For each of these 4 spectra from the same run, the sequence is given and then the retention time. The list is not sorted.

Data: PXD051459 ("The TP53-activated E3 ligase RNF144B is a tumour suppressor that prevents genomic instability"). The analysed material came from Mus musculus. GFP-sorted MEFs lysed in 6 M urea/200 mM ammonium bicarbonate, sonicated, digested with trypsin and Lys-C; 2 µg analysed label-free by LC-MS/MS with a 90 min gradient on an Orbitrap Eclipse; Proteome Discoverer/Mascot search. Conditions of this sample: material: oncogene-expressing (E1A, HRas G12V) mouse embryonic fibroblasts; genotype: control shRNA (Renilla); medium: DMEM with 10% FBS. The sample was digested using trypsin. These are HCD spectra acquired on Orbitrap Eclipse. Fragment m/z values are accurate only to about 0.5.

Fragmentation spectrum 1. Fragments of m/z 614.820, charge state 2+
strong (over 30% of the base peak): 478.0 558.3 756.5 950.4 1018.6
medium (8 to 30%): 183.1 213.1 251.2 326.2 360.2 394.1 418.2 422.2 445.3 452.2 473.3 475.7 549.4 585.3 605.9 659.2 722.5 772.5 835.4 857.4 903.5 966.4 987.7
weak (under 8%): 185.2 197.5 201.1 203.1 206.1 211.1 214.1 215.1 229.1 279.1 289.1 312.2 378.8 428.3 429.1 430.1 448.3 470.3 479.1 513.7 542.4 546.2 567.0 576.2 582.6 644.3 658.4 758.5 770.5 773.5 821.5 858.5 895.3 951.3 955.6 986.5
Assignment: LPDFPLQENR, probability 99%
Annotation:
mz,ion
183.1,a_2
211.1,b_2
289.1,y_2
326.2,b_3
378.8,y_6²⁺
418.2,y_3
445.3,a_4
452.2,y_7²⁺
473.3,b_4
546.2,y_4
549.4,y_9-H2O²⁺
558.3,y_9²⁺
605.9,parent-H2O²⁺
659.2,y_5
756.5,y_6
903.5,y_7
1018.6,y_8
Eluted at 63.1 min

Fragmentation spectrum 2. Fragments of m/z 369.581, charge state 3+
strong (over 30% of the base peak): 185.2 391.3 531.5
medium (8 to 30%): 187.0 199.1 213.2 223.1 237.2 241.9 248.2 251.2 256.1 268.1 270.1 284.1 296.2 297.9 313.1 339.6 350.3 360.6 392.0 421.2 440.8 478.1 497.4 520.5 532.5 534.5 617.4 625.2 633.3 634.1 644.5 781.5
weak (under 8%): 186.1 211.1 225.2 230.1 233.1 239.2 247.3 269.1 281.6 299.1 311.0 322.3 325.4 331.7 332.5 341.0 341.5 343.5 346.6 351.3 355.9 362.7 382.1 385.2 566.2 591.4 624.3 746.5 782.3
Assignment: ILVHLGLLTK, probability 99%
Annotation:
mz,ion
248.2,y_2
391.3,y_7²⁺
440.8,y_8²⁺
497.4,y_9²⁺
531.5,y_5
532.5,y_5 iso1
644.5,y_6
746.5,b_7
781.5,y_7
782.3,y_7 iso1
Eluted at 60.5 min

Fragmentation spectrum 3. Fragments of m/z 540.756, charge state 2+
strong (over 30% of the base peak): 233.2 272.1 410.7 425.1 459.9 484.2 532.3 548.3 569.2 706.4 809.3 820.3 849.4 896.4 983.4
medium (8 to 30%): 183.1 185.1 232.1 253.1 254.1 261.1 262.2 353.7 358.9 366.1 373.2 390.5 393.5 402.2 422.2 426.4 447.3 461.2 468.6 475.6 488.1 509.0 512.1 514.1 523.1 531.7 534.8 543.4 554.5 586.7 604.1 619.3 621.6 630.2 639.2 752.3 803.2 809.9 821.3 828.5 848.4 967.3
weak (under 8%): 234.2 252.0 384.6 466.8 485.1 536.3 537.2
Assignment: LFNHFC[+57.0215]SR, probability 99%
Annotation:
mz,ion
233.2,a_2
261.1,b_2
353.7,y_5²⁺
410.7,y_6²⁺
422.2,y_3
484.2,y_7²⁺
512.1,b_4
531.7,parent-H2O²⁺
569.2,y_4
706.4,y_5
820.3,y_6
821.3,y_6 iso1
967.3,y_7
Eluted at 25.4 min

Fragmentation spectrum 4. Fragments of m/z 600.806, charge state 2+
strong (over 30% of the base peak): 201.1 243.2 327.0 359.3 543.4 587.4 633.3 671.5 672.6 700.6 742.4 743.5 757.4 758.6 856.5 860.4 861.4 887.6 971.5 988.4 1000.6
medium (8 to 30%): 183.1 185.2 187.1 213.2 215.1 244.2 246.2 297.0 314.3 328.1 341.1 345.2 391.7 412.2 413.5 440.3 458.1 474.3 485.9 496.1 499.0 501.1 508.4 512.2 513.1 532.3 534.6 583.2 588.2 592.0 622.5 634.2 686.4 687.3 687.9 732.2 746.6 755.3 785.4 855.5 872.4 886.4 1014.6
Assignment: DPQC[+57.0215]LLDLAR, probability 99%
Annotation:
mz,ion
185.2,a_2
213.2,b_2
246.2,y_2
341.1,b_3
359.3,y_3
474.3,y_4
501.1,b_4
543.4,y_9²⁺
587.4,y_5
592.0,parent-H2O²⁺
700.6,y_6
860.4,y_7
861.4,y_7 iso1
988.4,y_8
Eluted at 75.0 min